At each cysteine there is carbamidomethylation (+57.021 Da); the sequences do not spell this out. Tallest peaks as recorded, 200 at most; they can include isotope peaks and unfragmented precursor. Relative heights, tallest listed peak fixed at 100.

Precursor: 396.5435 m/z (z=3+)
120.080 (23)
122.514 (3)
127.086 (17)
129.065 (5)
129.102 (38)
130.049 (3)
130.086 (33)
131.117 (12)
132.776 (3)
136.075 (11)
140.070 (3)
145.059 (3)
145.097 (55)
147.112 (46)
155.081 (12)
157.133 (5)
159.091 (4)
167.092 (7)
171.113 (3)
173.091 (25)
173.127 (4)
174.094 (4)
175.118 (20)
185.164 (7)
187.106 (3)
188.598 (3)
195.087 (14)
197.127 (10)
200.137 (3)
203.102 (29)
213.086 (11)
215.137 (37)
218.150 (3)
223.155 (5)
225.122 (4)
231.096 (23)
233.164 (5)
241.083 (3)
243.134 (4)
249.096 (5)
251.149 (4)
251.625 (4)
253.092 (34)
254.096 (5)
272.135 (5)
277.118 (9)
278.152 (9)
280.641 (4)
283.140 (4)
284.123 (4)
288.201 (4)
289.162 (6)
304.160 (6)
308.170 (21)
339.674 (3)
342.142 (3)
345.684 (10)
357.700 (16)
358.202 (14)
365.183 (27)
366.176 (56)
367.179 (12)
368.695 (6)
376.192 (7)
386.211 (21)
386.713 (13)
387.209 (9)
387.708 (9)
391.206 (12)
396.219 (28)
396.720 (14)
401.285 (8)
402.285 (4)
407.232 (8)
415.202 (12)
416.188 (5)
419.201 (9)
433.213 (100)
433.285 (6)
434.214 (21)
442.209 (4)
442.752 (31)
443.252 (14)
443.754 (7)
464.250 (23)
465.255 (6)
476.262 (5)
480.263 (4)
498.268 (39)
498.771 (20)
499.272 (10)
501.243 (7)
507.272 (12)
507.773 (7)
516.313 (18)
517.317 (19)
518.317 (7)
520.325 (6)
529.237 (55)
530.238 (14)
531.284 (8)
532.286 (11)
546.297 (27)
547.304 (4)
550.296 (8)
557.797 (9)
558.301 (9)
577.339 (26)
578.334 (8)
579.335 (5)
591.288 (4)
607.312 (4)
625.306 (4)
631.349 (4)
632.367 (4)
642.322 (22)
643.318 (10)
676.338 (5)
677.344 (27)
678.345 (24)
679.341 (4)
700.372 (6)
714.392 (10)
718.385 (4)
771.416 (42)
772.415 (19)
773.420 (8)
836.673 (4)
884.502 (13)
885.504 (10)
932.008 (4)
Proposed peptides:
1. DHIYILGSNR [almost certain]
Chemical formula: C52H82N16O16 | Mass error: -0.7 ppm | Backbone bonds with an ion: 9 of 9 | Source protein: FACT complex subunit spt-16 (spt-16, Q9N5R9) | Species: Caenorhabditis elegans | Precursor neutral mass: 1186.609 Da
Assignments: 136.08 imm(Y), 175.12 y1, 188.60 y3 2+, 253.09 b2, 254.10 b2 isotope, 272.14 y2-NH3, 289.16 y2, 358.20 y9 3+, 366.18 b3, 367.18 b3 isotope, 376.19 y3, 415.20 y4-H2O, 416.19 y4-NH3, 433.21 y4, 434.21 y4 isotope, 501.24 a4, 529.24 b4, 530.24 b4 isotope, 546.30 y5, 547.30 y5 isotope, 642.32 b5

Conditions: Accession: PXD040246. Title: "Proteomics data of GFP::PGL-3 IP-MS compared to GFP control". Organism: Caenorhabditis elegans. Immunoprecipitation-mass spectrometry was used to identify protein components of PGL granules in heat-stressed Caenorhabditis elegans embryos. GFP::PGL-3 was pulled down with GFP-Trap beads from extracts of embryos grown at 26 °C and compared with a GFP-only control pull-down. Recorded for this sample: material: embryos; treatment: heat stress (26 °C); extract: GFP-Trap immunoprecipitation. Digest: trypsin. Run on Orbitrap Exploris 480, fragmented with HCD.